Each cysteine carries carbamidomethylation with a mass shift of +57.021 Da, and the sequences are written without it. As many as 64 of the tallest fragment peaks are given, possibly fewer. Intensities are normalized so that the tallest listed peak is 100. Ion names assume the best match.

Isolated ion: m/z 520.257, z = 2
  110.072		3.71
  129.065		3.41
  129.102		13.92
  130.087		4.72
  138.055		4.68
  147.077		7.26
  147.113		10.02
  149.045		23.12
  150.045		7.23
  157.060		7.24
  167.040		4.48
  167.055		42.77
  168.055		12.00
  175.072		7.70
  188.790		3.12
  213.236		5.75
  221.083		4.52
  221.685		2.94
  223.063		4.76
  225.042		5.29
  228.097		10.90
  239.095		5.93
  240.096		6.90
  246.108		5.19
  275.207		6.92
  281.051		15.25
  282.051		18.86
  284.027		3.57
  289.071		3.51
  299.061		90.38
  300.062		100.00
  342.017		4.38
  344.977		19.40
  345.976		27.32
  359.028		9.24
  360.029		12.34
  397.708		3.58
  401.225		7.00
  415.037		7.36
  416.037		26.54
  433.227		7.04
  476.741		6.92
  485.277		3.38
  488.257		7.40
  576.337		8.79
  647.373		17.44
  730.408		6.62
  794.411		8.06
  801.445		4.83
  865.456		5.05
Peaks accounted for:
  129.102 y1-H2O
  130.087 y1-NH3
  147.077 a2
  147.113 y1
  157.060 b2-H2O
  175.072 b2
  228.097 b3-H2O
  246.108 b3
  275.207 y2
  397.708 y7²⁺
  401.225 y8-CH4SO²⁺
  433.227 y8²⁺
  476.741 y9²⁺
  488.257 prec-CH4SO²⁺
  576.337 y5
  647.373 y6
  730.408 y7-CH4SO
  794.411 y7
  801.445 y8-CH4SO
  865.456 y8
Rank 1: SSAM[Oxidation]AATEKK [0.99]
Elemental formula: C41H74N12O17S
Share of listed intensity explained: 25%
Bond coverage: 7 of 9
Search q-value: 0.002
Protein's organism: Mus musculus
Observed mass: 1038.499 Da
Order not fixed by the main ion series: A6-E8

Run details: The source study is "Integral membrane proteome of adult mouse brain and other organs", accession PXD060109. Organism(s): Mus musculus. Conditions of this sample: genotype: wild type; material: heart; extract: integral membrane fraction (carbonate-extracted); time: adult. Enzyme used for proteolysis: trypsin.